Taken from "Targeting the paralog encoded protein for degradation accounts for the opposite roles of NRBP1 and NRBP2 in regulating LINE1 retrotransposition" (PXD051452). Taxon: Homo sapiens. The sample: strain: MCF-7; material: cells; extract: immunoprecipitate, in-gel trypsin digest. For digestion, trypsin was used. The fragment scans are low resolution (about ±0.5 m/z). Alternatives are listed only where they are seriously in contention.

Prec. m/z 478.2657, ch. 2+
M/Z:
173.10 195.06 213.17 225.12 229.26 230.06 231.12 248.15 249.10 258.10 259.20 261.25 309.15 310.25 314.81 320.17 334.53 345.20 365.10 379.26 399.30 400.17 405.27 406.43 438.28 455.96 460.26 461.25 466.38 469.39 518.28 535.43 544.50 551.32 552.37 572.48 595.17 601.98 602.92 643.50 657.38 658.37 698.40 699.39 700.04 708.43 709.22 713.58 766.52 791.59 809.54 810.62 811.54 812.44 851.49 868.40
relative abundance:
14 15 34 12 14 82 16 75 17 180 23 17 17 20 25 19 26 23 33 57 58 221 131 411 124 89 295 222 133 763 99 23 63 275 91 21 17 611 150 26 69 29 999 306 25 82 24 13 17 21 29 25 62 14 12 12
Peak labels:
  248.15 y2
  438.28 y3
  551.32 y4
  698.40 y5
  811.54 y6
  406.43 y6++
  258.10 b3
  405.27 b4
  518.28 b5
  708.43 b6
  809.54 b7
  230.06 a3 or y2-H2O
  469.39 precursor-H2O++
  552.37 y4 iso1
  699.39 y5 iso1
  812.44 y6 iso1
Candidate: SGIFLW(kyn)TK - 0.90
Elemental formula: C46H70N10O12; Matched intensity: 59%; Cleavages seen: 6 of 7; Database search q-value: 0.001; Taxon: Homo sapiens; Precursor neutral mass: 954.517 Da; Order not shown by the fragments: S1-G2